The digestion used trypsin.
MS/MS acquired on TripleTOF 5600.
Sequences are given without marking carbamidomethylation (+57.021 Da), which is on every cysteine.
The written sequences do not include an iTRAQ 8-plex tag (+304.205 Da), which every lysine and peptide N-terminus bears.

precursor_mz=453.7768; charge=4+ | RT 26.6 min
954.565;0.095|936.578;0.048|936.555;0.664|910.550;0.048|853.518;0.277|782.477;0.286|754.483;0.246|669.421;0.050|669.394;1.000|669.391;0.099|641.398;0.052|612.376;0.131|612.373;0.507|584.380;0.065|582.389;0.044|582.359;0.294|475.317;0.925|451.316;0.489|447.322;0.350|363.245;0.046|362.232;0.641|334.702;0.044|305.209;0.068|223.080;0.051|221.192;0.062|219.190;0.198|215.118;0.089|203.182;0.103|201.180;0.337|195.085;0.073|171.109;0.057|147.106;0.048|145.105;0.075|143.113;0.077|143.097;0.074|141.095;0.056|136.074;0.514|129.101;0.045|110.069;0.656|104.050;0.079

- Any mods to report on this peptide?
  No modifications to list.

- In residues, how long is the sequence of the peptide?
  Residue count: 11.

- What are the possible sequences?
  {"GIHGLATYIMK": "secure"}

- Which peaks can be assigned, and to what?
  669.394 [b4+], 475.317 [b2+], 936.555 [b7-H2O+], 110.069 [imm H], 362.232 [b1+], 136.074 [imm Y], 451.316 [y1+], 447.322 [a2+], 582.359 [y2+], 782.477 [b5+], 853.518 [b6+], 754.483 [a5+], 612.376 [b3+], 954.565 [b7+], 104.050 [imm M], 195.085 [internal-HG], 305.209 [whole tag], 584.380 [a3+], 641.398 [a4+]